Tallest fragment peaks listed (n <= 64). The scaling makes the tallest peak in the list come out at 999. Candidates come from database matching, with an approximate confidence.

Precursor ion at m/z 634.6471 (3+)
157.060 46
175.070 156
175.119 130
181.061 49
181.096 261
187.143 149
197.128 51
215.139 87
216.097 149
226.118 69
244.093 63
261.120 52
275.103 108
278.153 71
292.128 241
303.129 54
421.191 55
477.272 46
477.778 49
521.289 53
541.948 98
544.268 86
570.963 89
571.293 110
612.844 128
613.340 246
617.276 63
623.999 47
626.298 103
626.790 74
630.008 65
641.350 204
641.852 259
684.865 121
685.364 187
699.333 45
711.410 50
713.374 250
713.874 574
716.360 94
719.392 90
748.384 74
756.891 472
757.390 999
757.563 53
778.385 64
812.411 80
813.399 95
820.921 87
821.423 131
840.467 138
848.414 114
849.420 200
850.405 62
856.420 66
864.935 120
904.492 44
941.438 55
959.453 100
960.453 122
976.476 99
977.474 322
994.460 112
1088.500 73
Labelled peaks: 157.06 (b2-H2O), 175.07 (b2), 175.12 (y1), 244.09 (b3-H2O), 303.13 (internal SSQ), 612.84 (y11^2), 641.35 (y12^2), 641.85 (y12^2 13C), 684.87 (y13^2), 685.36 (y13^2 13C), 713.37 (y14^2), 748.38 (y15-NH3^2), 756.89 (y15^2), 812.41 (y16-NH3^2), 820.92 (y16^2), 821.42 (y16^2 13C)
Shortlist: {"SSSQSGSGPSSPESIVRPR": "high, 99%"}
Chemical formula: C76H128N26O31
Calculated monoisotopic mass: 1900.9239 Da
Mass error: -2.3 ppm
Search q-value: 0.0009
Precursor neutral mass: 1900.919 Da

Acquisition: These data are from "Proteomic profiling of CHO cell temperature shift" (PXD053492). The sample is from Cricetulus griseus. The sample: strain: CHO-K1 (monoclonal antibody producing); material: cells; medium: SFM-II; treatment: temperature shift to 31 °C. enzyme=trypsin. Instrument and fragmentation method: Orbitrap Eclipse, HCD.